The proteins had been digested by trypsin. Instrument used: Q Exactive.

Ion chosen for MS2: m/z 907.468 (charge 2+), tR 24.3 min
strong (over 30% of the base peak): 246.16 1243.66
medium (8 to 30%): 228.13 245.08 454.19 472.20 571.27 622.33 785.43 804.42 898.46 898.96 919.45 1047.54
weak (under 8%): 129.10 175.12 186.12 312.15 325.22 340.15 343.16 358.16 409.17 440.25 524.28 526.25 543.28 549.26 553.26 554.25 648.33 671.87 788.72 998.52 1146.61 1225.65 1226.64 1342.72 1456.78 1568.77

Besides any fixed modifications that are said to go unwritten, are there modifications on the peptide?
No modification to report.

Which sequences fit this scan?
EDLNVPVKDGVVTSDAR (99%)

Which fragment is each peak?
y1 = 175.12, internal-LN = 228.13, b2 = 245.08, y2 = 246.16, internal-PVK = 325.22, b3-H2O = 340.15, internal-DLN = 343.16, b3 = 358.16, internal-PVKD = 440.25, b4-H2O = 454.19, b4 = 472.20, y10++ = 524.28, a5 = 543.28, y5 = 549.26, b5-H2O = 553.26, b5-NH3 = 554.25, b5 = 571.27, y12++ = 622.33, y6 = 648.33, y13++ = 671.87, y15++ = 785.43, y8 = 804.42, p-H2O++ = 898.46, p-NH3++ = 898.96, y9 = 919.45, y10 = 1047.54, y11 = 1146.61, y12-H2O = 1225.65, y12-NH3 = 1226.64, y12 = 1243.66, y13 = 1342.72, y14 = 1456.78, b15 = 1568.77

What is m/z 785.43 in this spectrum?
That's y15++ at m/z 785.43, in other words the last 15 residues (LNVPVKDGVVTSDAR), charge 2+.

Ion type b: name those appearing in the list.
b2, b3, b4, b5 and b15.

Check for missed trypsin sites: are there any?
Missed sites: 1, after K8.

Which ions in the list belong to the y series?
y1, y2, y5, y6, y8, y9, y10, y11, y12, y13, y14 and y15.